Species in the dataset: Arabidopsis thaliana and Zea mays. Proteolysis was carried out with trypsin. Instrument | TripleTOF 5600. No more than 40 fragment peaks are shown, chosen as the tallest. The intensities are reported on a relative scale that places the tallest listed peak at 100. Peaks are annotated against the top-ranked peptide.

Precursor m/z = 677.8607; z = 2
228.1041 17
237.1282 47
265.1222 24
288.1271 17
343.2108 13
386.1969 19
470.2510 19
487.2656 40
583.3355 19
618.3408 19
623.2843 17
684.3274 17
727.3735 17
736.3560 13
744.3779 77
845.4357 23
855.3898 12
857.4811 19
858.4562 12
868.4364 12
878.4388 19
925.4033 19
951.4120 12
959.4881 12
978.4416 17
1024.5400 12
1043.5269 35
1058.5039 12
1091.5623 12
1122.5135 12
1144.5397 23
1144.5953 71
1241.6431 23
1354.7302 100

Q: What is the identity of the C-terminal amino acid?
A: Arginine, symbol R.

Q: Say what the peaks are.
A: [(343.2108, "y3 +PAR"), (487.2656, "y5 +GS"), (744.3779, "y7 +WA"), (857.4811, "y8 +L"), (1043.5269, "y10 +GE"), (1144.5953, "y11 +T"), (1241.6431, "y12 +P"), (868.4364, "b8"), (470.2510, "y5-NH3"), (727.3735, "y7-NH3"), (1091.5623, "b11-H2O"), (1354.7302, "precursor")]

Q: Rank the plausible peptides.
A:
* IPTGELWAGSPAR [0.99]

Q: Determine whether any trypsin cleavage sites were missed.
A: It has none.

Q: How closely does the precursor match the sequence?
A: Referenced to the computed m/z of 677.8593, the error is +2.0 ppm.